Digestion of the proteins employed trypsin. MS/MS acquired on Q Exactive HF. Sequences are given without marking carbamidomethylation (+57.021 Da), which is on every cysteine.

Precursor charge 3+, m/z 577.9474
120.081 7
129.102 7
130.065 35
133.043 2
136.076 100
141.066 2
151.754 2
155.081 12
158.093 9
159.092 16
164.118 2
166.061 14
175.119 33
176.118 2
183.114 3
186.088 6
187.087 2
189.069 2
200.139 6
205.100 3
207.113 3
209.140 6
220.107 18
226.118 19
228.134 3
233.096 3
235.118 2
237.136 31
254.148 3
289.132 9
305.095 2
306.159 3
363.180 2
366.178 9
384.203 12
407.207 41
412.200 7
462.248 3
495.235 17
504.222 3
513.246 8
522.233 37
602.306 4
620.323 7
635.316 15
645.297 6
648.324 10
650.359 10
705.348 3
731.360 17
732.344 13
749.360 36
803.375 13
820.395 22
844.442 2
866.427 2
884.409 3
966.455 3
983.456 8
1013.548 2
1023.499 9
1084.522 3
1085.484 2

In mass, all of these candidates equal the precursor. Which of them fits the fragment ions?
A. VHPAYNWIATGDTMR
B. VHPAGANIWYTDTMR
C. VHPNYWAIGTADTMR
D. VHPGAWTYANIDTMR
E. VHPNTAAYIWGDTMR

D (VHPGAWTYANIDTMR).

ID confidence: confident
Annotated peaks:
- 136.076: imm. Y
- 155.081: int. PG
- 158.093: y1-NH3
- 159.092: imm. W
- 175.119: y1
- 186.088: int. AN
- 200.139: int. NI-CO
- 205.100: int. TM-CO
- 209.140: a2
- 226.118: int. PGA
- 228.134: int. NI
- 233.096: int. TM
- 235.118: int. HP
- 237.136: b2
- 289.132: y2-NH3
- 306.159: y2
- 363.180: int. HPGA
- 407.207: y3
- 412.200: int. PGAW
- 462.248: b5
- 504.222: y4-H2O
- 513.246: int. PGAWT
- 522.233: y4
- 635.316: y5
- 648.324: b6
- 731.360: b7-H2O
- 803.375: y7-NH3
- 820.395: y7
- 1084.522: y9